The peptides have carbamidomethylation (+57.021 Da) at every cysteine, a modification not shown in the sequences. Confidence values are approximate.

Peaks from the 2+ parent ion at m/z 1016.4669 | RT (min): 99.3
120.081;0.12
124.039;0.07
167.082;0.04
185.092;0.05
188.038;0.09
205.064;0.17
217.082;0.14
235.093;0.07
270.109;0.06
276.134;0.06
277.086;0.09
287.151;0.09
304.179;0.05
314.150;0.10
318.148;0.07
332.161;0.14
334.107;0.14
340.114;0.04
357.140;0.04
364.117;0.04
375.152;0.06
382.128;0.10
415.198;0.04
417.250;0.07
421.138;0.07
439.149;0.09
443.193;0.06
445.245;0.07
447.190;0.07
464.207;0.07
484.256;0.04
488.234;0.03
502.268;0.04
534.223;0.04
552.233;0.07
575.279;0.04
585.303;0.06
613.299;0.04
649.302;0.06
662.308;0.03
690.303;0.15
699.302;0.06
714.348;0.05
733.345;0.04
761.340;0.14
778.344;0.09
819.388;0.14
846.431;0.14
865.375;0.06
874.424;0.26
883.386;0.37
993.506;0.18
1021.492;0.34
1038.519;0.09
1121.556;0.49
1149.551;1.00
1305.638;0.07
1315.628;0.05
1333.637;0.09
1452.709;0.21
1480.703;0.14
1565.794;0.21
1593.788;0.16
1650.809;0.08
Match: FRCPEALFQPSFLGM(ox)ES
Match confidence: 99%
Modifications: oxidation on M15; Elemental formula: C91H134N22O27S2; Calculated monoisotopic mass: 2030.9230 Da; Error: -1.9 ppm; Explained intensity: 86%; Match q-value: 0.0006; Measured neutral mass: 2030.919 Da; Termini: one end was not made by the enzyme; Residues the ladder does not order: F1-R2, P4-E5, P10-S11, E16-S17
Explained peaks:
120.081,imm F
167.082,int PS-H2O
185.092,int PS
205.064,int GM(ox)
217.082,y2-H2O
235.093,y2
276.134,int FQ
277.086,int M(ox)E
287.151,b2-NH3
304.179,b2
314.150,int PSF-H2O
318.148,int LGM(ox)
332.161,int PSF
334.107,int GM(ox)E
364.117,y3-H2O
375.152,y4-CH4SO
382.128,y3
421.138,y4-H2O
439.149,y4
445.245,int PSFL
447.190,int LGM(ox)E
464.207,b3
488.234,y5-CH4SO
502.268,int PSFLG
534.223,y5-H2O
552.233,y5
575.279,b9 2+
649.302,int PSFLGM(ox)
662.308,a5
690.303,b5
699.302,y6
733.345,a6
761.340,b6
819.388,y8-CH4SO
846.431,a7
865.375,y8-H2O
874.424,b7
883.386,y8
1021.492,b8
1121.556,a9
1149.551,b9
1305.638,a11
1315.628,b11-H2O
1333.637,b11
1452.709,a12
1480.703,b12
1565.794,a13
1593.788,b13
1650.809,b14

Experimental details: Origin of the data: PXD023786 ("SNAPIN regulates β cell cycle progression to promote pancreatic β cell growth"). Sampled organism(s): Mus musculus. Sample conditions: strain: Min6; material: pancreatic beta cell line cells; treatment: anti-Flag pull-down; extract: Flag immunoprecipitation eluate. The digest was prepared with trypsin. Tandem mass spectra were obtained on Orbitrap Fusion Lumos by means of HCD fragmentation.